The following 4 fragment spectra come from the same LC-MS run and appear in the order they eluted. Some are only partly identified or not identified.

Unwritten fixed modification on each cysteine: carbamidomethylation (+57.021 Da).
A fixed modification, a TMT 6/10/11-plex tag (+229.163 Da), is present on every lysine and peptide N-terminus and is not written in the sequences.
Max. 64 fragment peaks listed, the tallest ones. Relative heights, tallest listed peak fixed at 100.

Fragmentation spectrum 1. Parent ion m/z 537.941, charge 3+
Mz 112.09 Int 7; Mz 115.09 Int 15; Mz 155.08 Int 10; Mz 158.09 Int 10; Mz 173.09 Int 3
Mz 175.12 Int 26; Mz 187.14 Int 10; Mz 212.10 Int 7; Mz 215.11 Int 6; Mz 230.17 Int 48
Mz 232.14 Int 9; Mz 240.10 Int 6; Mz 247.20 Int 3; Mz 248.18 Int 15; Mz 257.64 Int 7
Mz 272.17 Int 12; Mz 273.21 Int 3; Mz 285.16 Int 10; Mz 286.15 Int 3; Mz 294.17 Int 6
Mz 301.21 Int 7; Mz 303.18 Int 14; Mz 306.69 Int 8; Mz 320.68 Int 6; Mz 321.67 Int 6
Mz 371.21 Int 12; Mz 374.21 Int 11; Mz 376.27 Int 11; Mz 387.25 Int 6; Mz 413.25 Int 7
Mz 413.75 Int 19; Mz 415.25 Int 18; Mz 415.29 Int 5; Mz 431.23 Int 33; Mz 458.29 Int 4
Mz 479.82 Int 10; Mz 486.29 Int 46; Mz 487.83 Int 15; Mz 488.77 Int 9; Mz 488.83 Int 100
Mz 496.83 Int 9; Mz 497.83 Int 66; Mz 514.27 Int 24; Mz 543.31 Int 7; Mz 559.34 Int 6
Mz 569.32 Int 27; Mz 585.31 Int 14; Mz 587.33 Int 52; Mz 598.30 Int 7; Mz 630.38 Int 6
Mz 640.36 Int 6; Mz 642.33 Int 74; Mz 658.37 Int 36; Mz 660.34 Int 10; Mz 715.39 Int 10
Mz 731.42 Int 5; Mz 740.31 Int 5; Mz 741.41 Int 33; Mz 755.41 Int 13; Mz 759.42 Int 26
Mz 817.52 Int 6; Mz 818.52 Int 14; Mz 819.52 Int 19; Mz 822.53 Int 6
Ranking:
1. GGAATATLGAT(+79.97)GAAGR (prob. 99%)
Modified residues: phosphorylation on T11; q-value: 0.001; Protein's organism: Chlamydomonas reinhardtii; Residues the ladder does not order: G1-A3, G9-T11
Assignments:
Mz 112.09 Int 7 = Imm-R-NH3; Mz 115.09 Int 15 = unknown; Mz 155.08 Int 10 = internal AT-H2O; Mz 158.09 Int 10 = y1-NH3; Mz 173.09 Int 3 = internal AT
Mz 175.12 Int 26 = y1; Mz 187.14 Int 10 = unknown; Mz 212.10 Int 7 = unknown; Mz 215.11 Int 6 = y2-NH3; Mz 230.17 Int 48 = tag ion
Mz 232.14 Int 9 = y2; Mz 240.10 Int 6 = unknown; Mz 247.20 Int 3 = unknown; Mz 248.18 Int 15 = unknown; Mz 257.64 Int 7 = y6-H3PO4(2+)
Mz 272.17 Int 12 = unknown; Mz 273.21 Int 3 = unknown; Mz 285.16 Int 10 = y3-H2O; Mz 286.15 Int 3 = y3-NH3; Mz 294.17 Int 6 = unknown
Mz 301.21 Int 7 = unknown; Mz 303.18 Int 14 = y3; Mz 306.69 Int 8 = unknown; Mz 320.68 Int 6 = unknown; Mz 321.67 Int 6 = y8-H3PO4(2+)
Mz 371.21 Int 12 = unknown; Mz 374.21 Int 11 = y4; Mz 376.27 Int 11 = unknown; Mz 387.25 Int 6 = a3; Mz 413.25 Int 7 = unknown
Mz 413.75 Int 19 = unknown; Mz 415.25 Int 18 = b3; Mz 415.29 Int 5 = unknown; Mz 431.23 Int 33 = y5; Mz 458.29 Int 4 = a4
Mz 479.82 Int 10 = unknown; Mz 486.29 Int 46 = b4; Mz 487.83 Int 15 = unknown; Mz 488.77 Int 9 = unknown; Mz 488.83 Int 100 = unknown
Mz 496.83 Int 9 = unknown; Mz 497.83 Int 66 = unknown; Mz 514.27 Int 24 = y6-H3PO4; Mz 543.31 Int 7 = unknown; Mz 559.34 Int 6 = a5
Mz 569.32 Int 27 = b5-H2O; Mz 585.31 Int 14 = y7-H3PO4; Mz 587.33 Int 52 = b5; Mz 598.30 Int 7 = unknown; Mz 630.38 Int 6 = a6
Mz 640.36 Int 6 = b6-H2O; Mz 642.33 Int 74 = y8-H3PO4; Mz 658.37 Int 36 = b6; Mz 660.34 Int 10 = unknown; Mz 715.39 Int 10 = unknown
Mz 731.42 Int 5 = a7; Mz 740.31 Int 5 = y8; Mz 741.41 Int 33 = b7-H2O; Mz 755.41 Int 13 = y9-H3PO4; Mz 759.42 Int 26 = b7
Mz 817.52 Int 6 = unknown; Mz 818.52 Int 14 = unknown; Mz 819.52 Int 19 = unknown; Mz 822.53 Int 6 = unknown

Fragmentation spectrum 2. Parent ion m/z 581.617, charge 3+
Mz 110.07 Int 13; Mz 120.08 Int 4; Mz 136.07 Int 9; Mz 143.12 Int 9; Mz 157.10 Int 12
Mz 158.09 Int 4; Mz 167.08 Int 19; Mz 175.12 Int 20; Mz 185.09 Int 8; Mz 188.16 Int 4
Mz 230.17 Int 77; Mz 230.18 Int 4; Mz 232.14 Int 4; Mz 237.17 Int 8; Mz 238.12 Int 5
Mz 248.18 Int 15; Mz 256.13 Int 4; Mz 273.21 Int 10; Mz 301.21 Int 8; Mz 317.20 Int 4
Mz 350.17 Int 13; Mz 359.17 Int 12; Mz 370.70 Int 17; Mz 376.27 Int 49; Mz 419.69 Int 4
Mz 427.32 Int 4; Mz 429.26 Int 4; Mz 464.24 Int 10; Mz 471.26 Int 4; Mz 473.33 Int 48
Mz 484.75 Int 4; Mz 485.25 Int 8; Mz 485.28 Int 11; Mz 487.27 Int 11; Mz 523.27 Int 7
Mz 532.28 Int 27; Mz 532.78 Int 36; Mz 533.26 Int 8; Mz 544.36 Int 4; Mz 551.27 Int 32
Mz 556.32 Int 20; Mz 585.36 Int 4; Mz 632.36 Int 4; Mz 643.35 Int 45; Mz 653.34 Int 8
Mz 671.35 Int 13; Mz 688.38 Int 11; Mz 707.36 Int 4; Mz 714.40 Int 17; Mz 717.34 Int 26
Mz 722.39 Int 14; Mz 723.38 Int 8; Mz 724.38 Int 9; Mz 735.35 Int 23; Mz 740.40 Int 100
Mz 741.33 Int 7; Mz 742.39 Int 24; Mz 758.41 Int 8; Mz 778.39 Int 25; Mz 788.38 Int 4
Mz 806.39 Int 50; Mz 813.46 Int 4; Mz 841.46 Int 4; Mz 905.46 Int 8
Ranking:
1. SM(+15.99)SPSAVPSAAS(+79.97)LGR (prob. 98%)
Modified residues: oxidation on M2 and phosphorylation on S12; Protein's organism: Chlamydomonas reinhardtii; Residues the ladder does not order: P4-S5, S9-L13
Assignments:
Mz 110.07 Int 13 = unknown; Mz 120.08 Int 4 = unknown; Mz 136.07 Int 9 = unknown; Mz 143.12 Int 9 = unknown; Mz 157.10 Int 12 = internal SP-CO
Mz 158.09 Int 4 = y1-NH3; Mz 167.08 Int 19 = internal SP-H2O; Mz 175.12 Int 20 = y1; Mz 185.09 Int 8 = internal SP; Mz 188.16 Int 4 = unknown
Mz 230.17 Int 77 = tag ion; Mz 230.18 Int 4 = unknown; Mz 232.14 Int 4 = y2; Mz 237.17 Int 8 = unknown; Mz 238.12 Int 5 = internal PSA-H2O
Mz 248.18 Int 15 = unknown; Mz 256.13 Int 4 = internal PSA; Mz 273.21 Int 10 = unknown; Mz 301.21 Int 8 = unknown; Mz 317.20 Int 4 = b1
Mz 350.17 Int 13 = unknown; Mz 359.17 Int 12 = unknown; Mz 370.70 Int 17 = y8-H3PO4(2+); Mz 376.27 Int 49 = unknown; Mz 419.69 Int 4 = y8(2+)
Mz 427.32 Int 4 = unknown; Mz 429.26 Int 4 = unknown; Mz 464.24 Int 10 = b2; Mz 471.26 Int 4 = unknown; Mz 473.33 Int 48 = unknown
Mz 484.75 Int 4 = unknown; Mz 485.25 Int 8 = unknown; Mz 485.28 Int 11 = y5-H3PO4; Mz 487.27 Int 11 = b3-CH4SO; Mz 523.27 Int 7 = a3
Mz 532.28 Int 27 = unknown; Mz 532.78 Int 36 = unknown; Mz 533.26 Int 8 = b3-H2O; Mz 544.36 Int 4 = unknown; Mz 551.27 Int 32 = b3
Mz 556.32 Int 20 = y6-H3PO4; Mz 585.36 Int 4 = unknown; Mz 632.36 Int 4 = unknown; Mz 643.35 Int 45 = y7-H3PO4; Mz 653.34 Int 8 = unknown
Mz 671.35 Int 13 = b5-CH4SO; Mz 688.38 Int 11 = unknown; Mz 707.36 Int 4 = a5; Mz 714.40 Int 17 = unknown; Mz 717.34 Int 26 = b5-H2O
Mz 722.39 Int 14 = unknown; Mz 723.38 Int 8 = unknown; Mz 724.38 Int 9 = unknown; Mz 735.35 Int 23 = b5; Mz 740.40 Int 100 = y8-H3PO4
Mz 741.33 Int 7 = y7; Mz 742.39 Int 24 = b6-CH4SO; Mz 758.41 Int 8 = unknown; Mz 778.39 Int 25 = a6; Mz 788.38 Int 4 = b6-H2O
Mz 806.39 Int 50 = b6; Mz 813.46 Int 4 = unknown; Mz 841.46 Int 4 = b7-CH4SO; Mz 905.46 Int 8 = b7

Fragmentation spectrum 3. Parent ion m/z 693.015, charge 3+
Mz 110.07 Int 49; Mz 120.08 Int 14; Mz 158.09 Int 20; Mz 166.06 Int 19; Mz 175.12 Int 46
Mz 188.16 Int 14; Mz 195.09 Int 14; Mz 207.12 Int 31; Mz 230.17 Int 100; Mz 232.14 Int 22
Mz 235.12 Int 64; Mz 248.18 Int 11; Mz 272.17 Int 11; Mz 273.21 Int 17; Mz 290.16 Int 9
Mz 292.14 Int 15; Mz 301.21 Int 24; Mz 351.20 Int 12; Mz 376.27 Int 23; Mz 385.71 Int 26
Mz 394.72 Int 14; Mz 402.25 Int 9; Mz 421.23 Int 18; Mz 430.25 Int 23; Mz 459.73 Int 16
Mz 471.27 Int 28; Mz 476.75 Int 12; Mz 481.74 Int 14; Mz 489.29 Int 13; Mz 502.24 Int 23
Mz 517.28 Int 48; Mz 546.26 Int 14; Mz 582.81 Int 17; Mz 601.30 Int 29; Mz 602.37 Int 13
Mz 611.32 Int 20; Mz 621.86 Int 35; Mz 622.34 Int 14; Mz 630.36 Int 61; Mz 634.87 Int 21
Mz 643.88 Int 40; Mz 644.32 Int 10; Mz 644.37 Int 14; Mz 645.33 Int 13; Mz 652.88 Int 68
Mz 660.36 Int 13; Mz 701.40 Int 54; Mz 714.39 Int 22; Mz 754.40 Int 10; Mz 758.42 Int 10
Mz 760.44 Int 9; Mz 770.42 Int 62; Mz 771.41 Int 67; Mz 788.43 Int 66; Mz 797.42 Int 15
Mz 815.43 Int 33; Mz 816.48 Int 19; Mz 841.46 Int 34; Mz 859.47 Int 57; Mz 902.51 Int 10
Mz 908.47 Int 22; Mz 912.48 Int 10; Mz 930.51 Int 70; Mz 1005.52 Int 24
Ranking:
1. AESLASAAPHGIVGSTS(+79.97)GR (prob. 40%)
2. AESLASAAPHGIVGS(+79.97)TSGR (prob. 40%)
3. AESLASAAPHGIVGST(+79.97)SGR (prob. 15%)
Protein's organism: Chlamydomonas reinhardtii
Assignments (best match):
Mz 110.07 Int 49 = Imm-H; Mz 120.08 Int 14 = unknown; Mz 158.09 Int 20 = y1-NH3; Mz 166.06 Int 19 = unknown; Mz 175.12 Int 46 = y1
Mz 188.16 Int 14 = unknown; Mz 195.09 Int 14 = internal HG; Mz 207.12 Int 31 = internal PH-CO; Mz 230.17 Int 100 = tag ion; Mz 232.14 Int 22 = y2
Mz 235.12 Int 64 = internal PH; Mz 248.18 Int 11 = unknown; Mz 272.17 Int 11 = unknown; Mz 273.21 Int 17 = a1; Mz 290.16 Int 9 = unknown
Mz 292.14 Int 15 = internal PHG; Mz 301.21 Int 24 = b1; Mz 351.20 Int 12 = unknown; Mz 376.27 Int 23 = unknown; Mz 385.71 Int 26 = unknown
Mz 394.72 Int 14 = unknown; Mz 402.25 Int 9 = a2; Mz 421.23 Int 18 = unknown; Mz 430.25 Int 23 = b2; Mz 459.73 Int 16 = unknown
Mz 471.27 Int 28 = unknown; Mz 476.75 Int 12 = y10-H3PO4(2+); Mz 481.74 Int 14 = unknown; Mz 489.29 Int 13 = a3; Mz 502.24 Int 23 = unknown
Mz 517.28 Int 48 = b3; Mz 546.26 Int 14 = y6-H3PO4; Mz 582.81 Int 17 = b10(2+); Mz 601.30 Int 29 = unknown; Mz 602.37 Int 13 = a4
Mz 611.32 Int 20 = b11(2+); Mz 621.86 Int 35 = unknown; Mz 622.34 Int 14 = unknown; Mz 630.36 Int 61 = b4; Mz 634.87 Int 21 = unknown
Mz 643.88 Int 40 = unknown; Mz 644.32 Int 10 = unknown; Mz 644.37 Int 14 = unknown; Mz 645.33 Int 13 = y7-H3PO4; Mz 652.88 Int 68 = unknown
Mz 660.36 Int 13 = precursor-H3PO4(3+); Mz 701.40 Int 54 = b5; Mz 714.39 Int 22 = unknown; Mz 754.40 Int 10 = unknown; Mz 758.42 Int 10 = y8-H3PO4
Mz 760.44 Int 9 = a6; Mz 770.42 Int 62 = b6-H2O; Mz 771.41 Int 67 = unknown; Mz 788.43 Int 66 = b6; Mz 797.42 Int 15 = unknown
Mz 815.43 Int 33 = y9-H3PO4; Mz 816.48 Int 19 = unknown; Mz 841.46 Int 34 = b7-H2O; Mz 859.47 Int 57 = b7; Mz 902.51 Int 10 = a8
Mz 908.47 Int 22 = unknown; Mz 912.48 Int 10 = unknown; Mz 930.51 Int 70 = b8; Mz 1005.52 Int 24 = unknown

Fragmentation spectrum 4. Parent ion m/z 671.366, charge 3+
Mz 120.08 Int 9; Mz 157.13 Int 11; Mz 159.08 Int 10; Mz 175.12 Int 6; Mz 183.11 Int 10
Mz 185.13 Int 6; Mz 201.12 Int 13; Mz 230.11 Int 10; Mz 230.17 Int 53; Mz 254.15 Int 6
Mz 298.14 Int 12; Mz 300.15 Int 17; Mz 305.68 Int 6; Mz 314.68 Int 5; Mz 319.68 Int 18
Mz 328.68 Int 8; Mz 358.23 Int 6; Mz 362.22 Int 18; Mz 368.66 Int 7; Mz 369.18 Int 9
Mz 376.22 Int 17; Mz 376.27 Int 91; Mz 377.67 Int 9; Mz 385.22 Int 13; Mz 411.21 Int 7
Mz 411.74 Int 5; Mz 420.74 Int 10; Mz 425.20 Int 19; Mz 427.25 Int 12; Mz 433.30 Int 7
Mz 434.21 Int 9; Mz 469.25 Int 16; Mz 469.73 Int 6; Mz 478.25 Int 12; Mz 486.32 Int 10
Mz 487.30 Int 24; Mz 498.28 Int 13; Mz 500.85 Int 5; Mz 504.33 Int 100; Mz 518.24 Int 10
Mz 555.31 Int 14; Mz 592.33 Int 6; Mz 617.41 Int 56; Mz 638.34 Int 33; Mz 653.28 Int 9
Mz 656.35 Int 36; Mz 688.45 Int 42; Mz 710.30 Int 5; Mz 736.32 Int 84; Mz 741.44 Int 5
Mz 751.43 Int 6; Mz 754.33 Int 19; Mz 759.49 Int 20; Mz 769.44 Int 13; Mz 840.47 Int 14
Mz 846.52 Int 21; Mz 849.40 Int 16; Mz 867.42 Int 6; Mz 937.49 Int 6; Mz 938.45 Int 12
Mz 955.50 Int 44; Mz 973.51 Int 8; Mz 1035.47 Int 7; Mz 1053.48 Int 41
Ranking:
1. GAS(+79.97)AGTLADLSAALQK (prob. 99%)
Modified residues: phosphorylation on S3; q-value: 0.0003; Protein's organism: Chlamydomonas reinhardtii; Residues the ladder does not order: G1-A2, S3-G5
Assignments:
Mz 120.08 Int 9 = unknown; Mz 157.13 Int 11 = internal LA-CO; Mz 159.08 Int 10 = internal GT; Mz 175.12 Int 6 = unknown; Mz 183.11 Int 10 = internal LS-H2O
Mz 185.13 Int 6 = internal LA; Mz 201.12 Int 13 = internal LS; Mz 230.11 Int 10 = internal AGT; Mz 230.17 Int 53 = tag ion; Mz 254.15 Int 6 = unknown
Mz 298.14 Int 12 = unknown; Mz 300.15 Int 17 = internal LAD; Mz 305.68 Int 6 = unknown; Mz 314.68 Int 5 = unknown; Mz 319.68 Int 18 = unknown
Mz 328.68 Int 8 = unknown; Mz 358.23 Int 6 = b2; Mz 362.22 Int 18 = unknown; Mz 368.66 Int 7 = unknown; Mz 369.18 Int 9 = unknown
Mz 376.22 Int 17 = unknown; Mz 376.27 Int 91 = y1; Mz 377.67 Int 9 = unknown; Mz 385.22 Int 13 = unknown; Mz 411.21 Int 7 = unknown
Mz 411.74 Int 5 = unknown; Mz 420.74 Int 10 = unknown; Mz 425.20 Int 19 = unknown; Mz 427.25 Int 12 = b3-H3PO4; Mz 433.30 Int 7 = unknown
Mz 434.21 Int 9 = unknown; Mz 469.25 Int 16 = unknown; Mz 469.73 Int 6 = unknown; Mz 478.25 Int 12 = unknown; Mz 486.32 Int 10 = y2-H2O
Mz 487.30 Int 24 = y2-NH3; Mz 498.28 Int 13 = b4-H3PO4; Mz 500.85 Int 5 = unknown; Mz 504.33 Int 100 = y2; Mz 518.24 Int 10 = unknown
Mz 555.31 Int 14 = b5-H3PO4; Mz 592.33 Int 6 = unknown; Mz 617.41 Int 56 = y3; Mz 638.34 Int 33 = unknown; Mz 653.28 Int 9 = b5
Mz 656.35 Int 36 = b6-H3PO4; Mz 688.45 Int 42 = y4; Mz 710.30 Int 5 = unknown; Mz 736.32 Int 84 = b6-H2O; Mz 741.44 Int 5 = unknown
Mz 751.43 Int 6 = unknown; Mz 754.33 Int 19 = b6; Mz 759.49 Int 20 = y5; Mz 769.44 Int 13 = b7-H3PO4; Mz 840.47 Int 14 = b8-H3PO4
Mz 846.52 Int 21 = y6; Mz 849.40 Int 16 = b7-H2O; Mz 867.42 Int 6 = b7; Mz 937.49 Int 6 = unknown; Mz 938.45 Int 12 = b8
Mz 955.50 Int 44 = b9-H3PO4; Mz 973.51 Int 8 = unknown; Mz 1035.47 Int 7 = b9-H2O; Mz 1053.48 Int 41 = b9

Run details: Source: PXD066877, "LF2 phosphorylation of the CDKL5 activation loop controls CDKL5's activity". Sample origin: Chlamydomonas reinhardtii. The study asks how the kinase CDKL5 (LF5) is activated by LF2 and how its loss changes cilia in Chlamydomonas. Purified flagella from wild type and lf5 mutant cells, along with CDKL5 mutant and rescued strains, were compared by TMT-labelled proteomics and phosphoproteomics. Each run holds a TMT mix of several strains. Conditions of this sample: method: TMT 6-plex, Q Exactive Plus. Protease used: trypsin. Fragmentation used: HCD.